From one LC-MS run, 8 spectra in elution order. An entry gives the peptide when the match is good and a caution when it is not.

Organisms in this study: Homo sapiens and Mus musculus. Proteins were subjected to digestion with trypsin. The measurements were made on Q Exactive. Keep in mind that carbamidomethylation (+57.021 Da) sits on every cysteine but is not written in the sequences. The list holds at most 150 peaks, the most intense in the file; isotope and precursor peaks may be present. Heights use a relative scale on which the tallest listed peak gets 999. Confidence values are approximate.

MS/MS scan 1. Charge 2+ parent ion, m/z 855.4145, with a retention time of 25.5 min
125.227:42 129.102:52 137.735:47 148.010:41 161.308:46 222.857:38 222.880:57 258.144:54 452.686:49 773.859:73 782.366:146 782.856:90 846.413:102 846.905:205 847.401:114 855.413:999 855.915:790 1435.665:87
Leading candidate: KQYLSEN[Deamidated]EQWQQK 25%
Interpreted peaks:
* 129.102 = y(1)-H2O
* 258.144 = y(2)-NH3
* 773.859 = b(12)-NH3^2+
* 782.366 = b(12)^2+
* 782.856 = y(12)-NH3^2+
* 846.413 = y(6)
* 846.905 = p-NH3^2+
* 847.401 = p-NH3^2+ M+1
* 855.413 = p^2+
* 855.915 = p^2+ M+1
* 1435.665 = b(11)

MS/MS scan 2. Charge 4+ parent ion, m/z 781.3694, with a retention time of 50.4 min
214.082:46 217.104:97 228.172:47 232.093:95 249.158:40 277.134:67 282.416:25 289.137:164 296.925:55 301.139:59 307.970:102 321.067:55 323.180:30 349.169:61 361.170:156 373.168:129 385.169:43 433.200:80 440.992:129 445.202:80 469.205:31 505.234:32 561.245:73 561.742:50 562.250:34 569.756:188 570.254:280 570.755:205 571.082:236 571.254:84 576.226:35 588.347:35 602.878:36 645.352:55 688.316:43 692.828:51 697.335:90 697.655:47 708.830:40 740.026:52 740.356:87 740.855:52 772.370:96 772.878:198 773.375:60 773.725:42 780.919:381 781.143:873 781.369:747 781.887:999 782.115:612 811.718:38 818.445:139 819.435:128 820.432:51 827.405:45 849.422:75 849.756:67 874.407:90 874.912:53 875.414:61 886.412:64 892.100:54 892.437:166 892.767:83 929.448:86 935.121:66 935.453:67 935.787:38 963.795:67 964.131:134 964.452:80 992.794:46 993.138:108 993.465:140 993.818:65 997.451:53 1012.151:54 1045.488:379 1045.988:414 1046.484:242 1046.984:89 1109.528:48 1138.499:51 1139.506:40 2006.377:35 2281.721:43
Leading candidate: SGSSQELDVKPSASPQERSESDSSPDSKAK via the M+2 peak 90%
Modified residues: none
Calculated mass: 3119.4491 Da
Cleavages seen: 10 of 29
Protein match: Serine/arginine repetitive matrix protein 2 (SRRM2, Q9UQ35)
Order not fixed by the main ion series: S1-G2, S4-Q5, L7-V9, P11-S14, P15-E17, R18-D22, P25-K30
Interpreted peaks:
* 214.082 = b(3)-H2O
* 232.093 = b(3)
* 323.180 = y(6)^2+
* 576.226 = b(6)
* 645.352 = y(6)
* 688.316 = y(13)-H2O^2+
* 697.335 = y(13)^2+
* 740.026 = y(21)^3+
* 740.356 = y(21)^3+ M+1
* 819.435 = y(8)
* 820.432 = y(8) M+1
* 874.407 = y(16)^2+
* 874.912 = y(16)^2+ M+1
* 875.414 = y(16)^2+ M+2
* 892.100 = y(25)^3+
* 892.437 = y(25)^3+ M+1
* 892.767 = y(25)^3+ M+2
* 963.795 = y(27)^3+
* 964.131 = y(27)^3+ M+1
* 992.794 = y(28)^3+
* 1045.488 = y(20)^2+
* 1045.988 = y(20)^2+ M+1
* 1046.484 = y(20)^2+ M+2
* 1046.984 = y(20)^2+ M+3
* 1109.528 = y(21)^2+

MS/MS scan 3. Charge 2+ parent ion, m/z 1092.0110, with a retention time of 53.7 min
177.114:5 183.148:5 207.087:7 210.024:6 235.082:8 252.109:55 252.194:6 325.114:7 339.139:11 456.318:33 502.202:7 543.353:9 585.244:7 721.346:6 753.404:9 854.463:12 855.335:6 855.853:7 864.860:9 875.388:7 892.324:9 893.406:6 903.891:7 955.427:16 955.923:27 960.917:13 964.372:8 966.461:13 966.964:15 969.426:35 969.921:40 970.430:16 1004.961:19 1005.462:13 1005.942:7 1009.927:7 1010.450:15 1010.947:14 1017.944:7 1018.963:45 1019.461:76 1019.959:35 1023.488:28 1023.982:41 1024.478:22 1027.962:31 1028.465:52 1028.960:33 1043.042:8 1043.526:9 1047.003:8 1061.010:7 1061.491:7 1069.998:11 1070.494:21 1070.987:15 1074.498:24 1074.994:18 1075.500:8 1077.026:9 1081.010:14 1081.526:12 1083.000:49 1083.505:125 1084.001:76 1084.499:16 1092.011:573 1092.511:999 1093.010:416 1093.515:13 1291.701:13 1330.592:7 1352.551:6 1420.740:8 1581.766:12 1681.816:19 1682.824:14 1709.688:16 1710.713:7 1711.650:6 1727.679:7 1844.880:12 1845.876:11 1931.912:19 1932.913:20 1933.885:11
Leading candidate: unknown

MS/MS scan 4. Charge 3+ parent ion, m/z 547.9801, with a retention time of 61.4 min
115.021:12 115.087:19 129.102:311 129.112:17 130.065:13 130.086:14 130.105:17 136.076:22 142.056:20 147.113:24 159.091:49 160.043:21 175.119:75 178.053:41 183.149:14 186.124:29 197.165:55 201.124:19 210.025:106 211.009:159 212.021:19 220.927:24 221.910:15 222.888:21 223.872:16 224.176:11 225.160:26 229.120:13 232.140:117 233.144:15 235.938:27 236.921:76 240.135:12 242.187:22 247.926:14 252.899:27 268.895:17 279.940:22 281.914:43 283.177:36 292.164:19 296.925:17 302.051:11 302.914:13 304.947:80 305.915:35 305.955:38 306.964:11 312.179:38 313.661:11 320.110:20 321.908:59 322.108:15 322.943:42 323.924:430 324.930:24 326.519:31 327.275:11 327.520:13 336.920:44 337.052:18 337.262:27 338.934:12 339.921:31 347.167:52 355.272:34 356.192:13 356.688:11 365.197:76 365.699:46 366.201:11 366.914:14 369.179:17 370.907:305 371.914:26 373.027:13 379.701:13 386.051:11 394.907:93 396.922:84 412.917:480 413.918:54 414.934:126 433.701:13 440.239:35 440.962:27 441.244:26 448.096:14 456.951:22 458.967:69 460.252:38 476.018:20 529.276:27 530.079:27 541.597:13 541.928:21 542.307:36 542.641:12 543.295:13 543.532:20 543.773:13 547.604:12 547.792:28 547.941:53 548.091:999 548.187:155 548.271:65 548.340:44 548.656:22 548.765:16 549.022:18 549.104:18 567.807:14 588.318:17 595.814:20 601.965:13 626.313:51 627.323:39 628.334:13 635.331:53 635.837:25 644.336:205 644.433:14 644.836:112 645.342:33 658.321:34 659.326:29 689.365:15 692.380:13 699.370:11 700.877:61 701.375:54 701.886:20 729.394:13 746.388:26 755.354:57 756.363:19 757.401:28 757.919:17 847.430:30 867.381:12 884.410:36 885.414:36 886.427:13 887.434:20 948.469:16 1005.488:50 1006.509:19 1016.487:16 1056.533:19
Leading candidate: KLLPGKGTTGTQLN[Deamidated]GR 99%
Modified residues: deamidation on N14
Calculated mass: 1640.9210 Da
Precursor error: -1.5 ppm
Cleavages seen: 13 of 15
Protein match: Protein LSM14 homolog B (LSM14B, Q9BX40)
Order not fixed by the main ion series: K1-L2, G5-K6
Interpreted peaks:
* 129.112 = immonium R
* 175.119 = y(1)
* 224.176 = b(2)-H2O
* 225.160 = b(2)-NH3
* 232.140 = y(2)
* 233.144 = y(2) M+1
* 242.187 = b(2)
* 327.275 = a(3)
* 337.262 = b(3)-H2O
* 347.167 = y(3)
* 355.272 = b(3)
* 460.252 = y(4)
* 542.307 = p-NH3^3+
* 542.641 = p-NH3^3+ M+1
* 588.318 = y(5)
* 595.814 = y(12)^2+
* 635.331 = y(13)-H2O^2+
* 635.837 = y(13)-H2O^2+ M+1
* 644.336 = y(13)^2+
* 644.836 = y(13)^2+ M+1
* 645.342 = y(13)^2+ M+2
* 689.365 = y(6)
* 700.877 = y(14)^2+
* 701.375 = y(14)^2+ M+1
* 746.388 = y(7)
* 847.430 = y(8)
* 948.469 = y(9)
* 1005.488 = y(10)

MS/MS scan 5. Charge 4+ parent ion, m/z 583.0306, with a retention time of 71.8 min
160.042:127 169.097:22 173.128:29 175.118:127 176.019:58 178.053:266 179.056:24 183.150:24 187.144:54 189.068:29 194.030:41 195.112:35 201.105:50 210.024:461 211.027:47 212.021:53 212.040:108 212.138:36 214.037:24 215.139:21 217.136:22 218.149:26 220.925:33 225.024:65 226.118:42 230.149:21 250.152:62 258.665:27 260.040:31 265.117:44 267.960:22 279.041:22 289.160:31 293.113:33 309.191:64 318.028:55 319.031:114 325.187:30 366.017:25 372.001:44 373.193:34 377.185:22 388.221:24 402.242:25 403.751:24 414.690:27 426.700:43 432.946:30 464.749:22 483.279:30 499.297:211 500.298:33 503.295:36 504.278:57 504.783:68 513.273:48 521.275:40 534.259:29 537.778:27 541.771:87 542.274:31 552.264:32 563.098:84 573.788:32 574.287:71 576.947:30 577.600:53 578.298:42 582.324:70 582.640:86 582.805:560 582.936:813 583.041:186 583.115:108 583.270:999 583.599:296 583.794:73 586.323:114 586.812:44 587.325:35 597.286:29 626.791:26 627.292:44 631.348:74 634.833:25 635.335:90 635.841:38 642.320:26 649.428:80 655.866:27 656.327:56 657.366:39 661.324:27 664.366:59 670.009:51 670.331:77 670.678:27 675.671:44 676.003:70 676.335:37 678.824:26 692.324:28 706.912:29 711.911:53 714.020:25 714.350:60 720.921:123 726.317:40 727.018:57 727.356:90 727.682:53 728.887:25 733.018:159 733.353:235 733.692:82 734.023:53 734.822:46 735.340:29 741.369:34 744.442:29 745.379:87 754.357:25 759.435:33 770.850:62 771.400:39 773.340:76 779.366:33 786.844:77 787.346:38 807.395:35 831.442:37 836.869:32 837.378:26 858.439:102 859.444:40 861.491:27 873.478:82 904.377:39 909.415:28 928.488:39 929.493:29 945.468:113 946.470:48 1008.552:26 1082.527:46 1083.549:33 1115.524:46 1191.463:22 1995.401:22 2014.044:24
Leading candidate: MGDGRAGAGMITQHSSNASPINR via the M+1 peak 99%
Modified residues: none
Calculated mass: 2327.0859 Da
Cleavages seen: 16 of 22
Protein match: SAFB-like transcription modulator (SLTM, Q9NWH9)
Order not fixed by the main ion series: G4-G9, T12-Q13
Interpreted peaks:
* 175.118 = y(1)
* 189.068 = b(2)
* 250.152 = y(4)^2+
* 289.160 = y(2)
* 325.187 = int PIN
* 402.242 = y(3)
* 499.297 = y(4)
* 500.298 = y(4) M+1
* 541.771 = y(10)^2+
* 542.274 = y(10)^2+ M+1
* 586.323 = y(5)
* 587.325 = y(5) M+1
* 597.286 = y(11)-NH3^2+
* 656.327 = y(12)^2+
* 657.366 = y(6)
* 675.671 = y(20)^3+
* 676.003 = y(20)^3+ M+1
* 676.335 = y(20)^3+ M+2
* 714.020 = y(21)^3+
* 714.350 = y(21)^3+ M+1
* 733.018 = y(22)^3+
* 733.353 = y(22)^3+ M+1
* 733.692 = y(22)^3+ M+2
* 734.023 = y(22)^3+ M+3
* 771.400 = y(7)
* 773.340 = b(9)
* 858.439 = y(8)
* 859.444 = y(8) M+1
* 904.377 = b(10)
* 945.468 = y(9)
* 946.470 = y(9) M+1
* 1082.527 = y(10)

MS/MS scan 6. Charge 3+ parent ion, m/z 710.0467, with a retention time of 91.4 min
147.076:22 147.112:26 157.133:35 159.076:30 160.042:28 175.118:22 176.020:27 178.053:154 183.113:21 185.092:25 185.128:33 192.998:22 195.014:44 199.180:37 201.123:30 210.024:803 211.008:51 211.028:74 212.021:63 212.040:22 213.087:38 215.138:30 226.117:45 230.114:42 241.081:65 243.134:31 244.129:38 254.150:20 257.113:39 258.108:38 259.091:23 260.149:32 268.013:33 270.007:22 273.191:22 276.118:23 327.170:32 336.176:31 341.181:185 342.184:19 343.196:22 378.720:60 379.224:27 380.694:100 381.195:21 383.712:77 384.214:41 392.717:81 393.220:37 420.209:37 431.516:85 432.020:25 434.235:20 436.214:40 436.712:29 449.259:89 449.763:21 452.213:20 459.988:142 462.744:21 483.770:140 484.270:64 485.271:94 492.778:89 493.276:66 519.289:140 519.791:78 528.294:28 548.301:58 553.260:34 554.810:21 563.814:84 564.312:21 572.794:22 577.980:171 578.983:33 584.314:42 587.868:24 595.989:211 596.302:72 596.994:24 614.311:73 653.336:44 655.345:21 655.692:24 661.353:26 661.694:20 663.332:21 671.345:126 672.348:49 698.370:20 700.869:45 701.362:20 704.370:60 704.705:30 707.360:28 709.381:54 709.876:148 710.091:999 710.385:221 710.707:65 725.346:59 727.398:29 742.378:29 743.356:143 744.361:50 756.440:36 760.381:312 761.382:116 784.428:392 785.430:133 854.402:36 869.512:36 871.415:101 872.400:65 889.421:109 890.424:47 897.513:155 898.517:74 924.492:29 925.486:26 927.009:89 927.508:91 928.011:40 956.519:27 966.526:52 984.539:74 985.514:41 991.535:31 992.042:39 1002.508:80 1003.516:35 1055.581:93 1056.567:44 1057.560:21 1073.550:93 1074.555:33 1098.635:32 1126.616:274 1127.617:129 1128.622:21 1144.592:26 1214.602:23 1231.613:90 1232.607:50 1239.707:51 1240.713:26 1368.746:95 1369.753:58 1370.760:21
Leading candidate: unidentified

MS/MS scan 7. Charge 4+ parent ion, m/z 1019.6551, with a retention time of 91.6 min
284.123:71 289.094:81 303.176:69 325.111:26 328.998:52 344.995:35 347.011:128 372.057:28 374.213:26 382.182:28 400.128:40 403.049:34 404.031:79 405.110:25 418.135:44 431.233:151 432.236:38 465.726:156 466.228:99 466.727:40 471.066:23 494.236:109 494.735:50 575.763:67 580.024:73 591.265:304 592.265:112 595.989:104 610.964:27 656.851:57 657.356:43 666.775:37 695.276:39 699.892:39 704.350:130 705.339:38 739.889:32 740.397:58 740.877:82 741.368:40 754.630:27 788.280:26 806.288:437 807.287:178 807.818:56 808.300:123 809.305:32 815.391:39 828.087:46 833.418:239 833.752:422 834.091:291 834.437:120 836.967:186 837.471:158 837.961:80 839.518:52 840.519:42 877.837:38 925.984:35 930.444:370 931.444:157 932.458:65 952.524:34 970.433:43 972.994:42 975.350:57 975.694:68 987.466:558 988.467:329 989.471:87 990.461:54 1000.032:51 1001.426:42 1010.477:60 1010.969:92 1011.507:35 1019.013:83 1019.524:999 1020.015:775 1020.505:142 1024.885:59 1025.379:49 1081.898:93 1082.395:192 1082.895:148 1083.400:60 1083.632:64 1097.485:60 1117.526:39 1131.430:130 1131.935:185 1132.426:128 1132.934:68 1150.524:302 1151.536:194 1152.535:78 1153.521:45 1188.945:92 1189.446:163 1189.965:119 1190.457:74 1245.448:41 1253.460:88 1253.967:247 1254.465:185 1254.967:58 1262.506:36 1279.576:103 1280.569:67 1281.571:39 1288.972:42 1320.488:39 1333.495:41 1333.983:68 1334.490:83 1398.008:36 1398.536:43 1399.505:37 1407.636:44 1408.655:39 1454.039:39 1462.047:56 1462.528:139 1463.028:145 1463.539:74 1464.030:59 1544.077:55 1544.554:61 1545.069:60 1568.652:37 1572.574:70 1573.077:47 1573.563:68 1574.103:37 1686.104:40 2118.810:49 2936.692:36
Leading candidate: CVRDCDPGYHAGPEGTCDDVDECQ[Deamidated]EYGPEICGAQR via the M+2 peak 50% / CVRDCDPGYHAGPEGTCDDVDECQEYGPEICGAQR via the M+3 peak 40%
The 1 Da shift has two readings: isotope or deamidation.
Protein match: Latent-transforming growth factor beta-binding protein 4 (LTBP4, Q8N2S1)
Interpreted peaks (top candidate):
* 284.123 = int GPE
* 289.094 = int CGA
* 303.176 = y(2)
* 374.213 = y(3)
* 431.233 = y(4)
* 432.236 = y(4) M+1
* 465.726 = y(8)^2+
* 466.228 = y(8)^2+ M+1
* 466.727 = y(8)^2+ M+2
* 494.236 = y(9)^2+
* 494.735 = y(9)^2+ M+1
* 575.763 = y(10)^2+
* 591.265 = y(5)
* 592.265 = y(5) M+1
* 704.350 = y(6)
* 754.630 = b(20)^3+
* 788.280 = b(6)-H2O
* 806.288 = b(6)
* 807.287 = b(6) M+1
* 807.818 = b(14)^2+
* 815.391 = y(7)-H2O
* 877.837 = b(16)-H2O^2+
* 930.444 = y(8)
* 931.444 = y(8) M+1
* 970.433 = y(9)-NH3
* 975.350 = b(25)^3+
* 987.466 = y(9)
* 988.467 = y(9) M+1
* 989.471 = y(9) M+2
* 1081.898 = b(19)^2+
* 1082.395 = b(19)^2+ M+1
* 1082.895 = b(19)^2+ M+2
* 1083.400 = b(19)^2+ M+3
* 1131.430 = b(20)^2+
* 1131.935 = b(20)^2+ M+1
* 1150.524 = y(10)
* 1151.536 = y(10) M+1
* 1152.535 = y(10) M+2
* 1188.945 = b(21)^2+
* 1189.446 = b(21)^2+ M+1
* 1253.460 = b(22)^2+
* 1253.967 = b(22)^2+ M+1
* 1254.465 = b(22)^2+ M+2
* 1254.967 = b(22)^2+ M+3
* 1279.576 = y(11)
* 1280.569 = y(11) M+1
* 1281.571 = y(11) M+2
* 1333.495 = b(23)^2+
* 1398.008 = b(24)^2+
* 1398.536 = y(25)-H2O^2+
* 1462.528 = b(25)^2+
* 1463.028 = b(25)^2+ M+1
* 1463.539 = b(25)^2+ M+2
* 1464.030 = b(25)^2+ M+3
* 1544.077 = b(26)^2+
* 1568.652 = y(13)
* 1572.574 = b(27)^2+
* 1573.077 = b(27)^2+ M+1

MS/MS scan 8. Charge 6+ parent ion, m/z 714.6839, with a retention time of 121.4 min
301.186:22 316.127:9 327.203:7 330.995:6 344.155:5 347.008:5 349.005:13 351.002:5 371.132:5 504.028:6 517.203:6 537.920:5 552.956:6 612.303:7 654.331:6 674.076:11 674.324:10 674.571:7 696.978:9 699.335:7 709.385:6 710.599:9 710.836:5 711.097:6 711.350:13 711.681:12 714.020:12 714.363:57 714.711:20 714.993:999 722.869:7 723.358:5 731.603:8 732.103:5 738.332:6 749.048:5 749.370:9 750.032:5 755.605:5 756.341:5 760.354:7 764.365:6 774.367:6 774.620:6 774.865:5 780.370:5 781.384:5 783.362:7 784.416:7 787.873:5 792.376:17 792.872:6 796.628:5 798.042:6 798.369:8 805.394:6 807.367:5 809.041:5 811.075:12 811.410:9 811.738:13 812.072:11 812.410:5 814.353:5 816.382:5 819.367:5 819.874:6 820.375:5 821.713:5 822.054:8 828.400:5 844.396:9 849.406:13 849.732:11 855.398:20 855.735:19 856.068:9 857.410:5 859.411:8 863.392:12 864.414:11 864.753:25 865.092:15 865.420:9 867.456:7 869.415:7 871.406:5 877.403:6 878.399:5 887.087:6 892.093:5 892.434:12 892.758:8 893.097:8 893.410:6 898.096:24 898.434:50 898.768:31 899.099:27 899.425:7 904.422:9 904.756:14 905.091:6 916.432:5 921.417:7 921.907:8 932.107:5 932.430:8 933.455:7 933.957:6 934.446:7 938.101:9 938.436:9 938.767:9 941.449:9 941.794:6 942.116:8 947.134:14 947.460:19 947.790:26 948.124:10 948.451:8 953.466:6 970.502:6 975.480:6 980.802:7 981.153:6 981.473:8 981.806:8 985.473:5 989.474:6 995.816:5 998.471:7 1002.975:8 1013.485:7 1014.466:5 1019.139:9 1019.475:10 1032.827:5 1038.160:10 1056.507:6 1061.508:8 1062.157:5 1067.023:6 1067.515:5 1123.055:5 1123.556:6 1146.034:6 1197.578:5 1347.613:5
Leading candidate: LNVQKSNWEAGNTFTCSVLHEGLHNHHTEKSLSHSPGK via the M+2 peak 60% / LNVQKSNWEAGN[Deamidated]TFTCSVLHEGLHNHHTEKSLSHSPGK via the M+1 peak 15% / LNVQKSNWEAGNTFTCSVLHEGLHN[Deamidated]HHTEKSLSHSPGK via the M+1 peak 10%
The 1 Da shift has two readings: isotope or deamidation.
Interpreted peaks (top candidate):
* 301.186 = y(3)
* 327.203 = b(3)
* 344.155 = int AGNT
* 517.203 = int SNWE
* 612.303 = y(6)
* 654.331 = y(12)^2+
* 711.350 = y(19)^3+
* 711.681 = y(19)^3+ M+1
* 722.869 = y(13)^2+
* 749.048 = y(20)^3+
* 784.416 = b(7)
* 811.075 = y(22)^3+
* 811.410 = y(22)^3+ M+1
* 811.738 = y(22)^3+ M+2
* 812.072 = y(22)^3+ M+3
* 864.414 = y(23)^3+
* 864.753 = y(23)^3+ M+1
* 865.092 = y(23)^3+ M+2
* 865.420 = y(23)^3+ M+3
* 898.096 = y(24)^3+
* 898.434 = y(24)^3+ M+1
* 898.768 = y(24)^3+ M+2
* 899.099 = y(24)^3+ M+3
* 933.455 = y(17)^2+
* 933.957 = y(17)^2+ M+1
* 947.134 = y(25)^3+
* 947.460 = y(25)^3+ M+1
* 947.790 = y(25)^3+ M+2
* 948.124 = y(25)^3+ M+3
* 953.466 = b(8)-NH3
* 970.502 = b(8)
* 980.802 = y(26)^3+
* 989.474 = y(18)-NH3^2+
* 1061.508 = y(29)^3+
* 1067.023 = b(19)-NH3^2+
* 1067.515 = b(19)-NH3^2+ M+1
* 1123.055 = y(20)^2+
* 1123.556 = y(20)^2+ M+1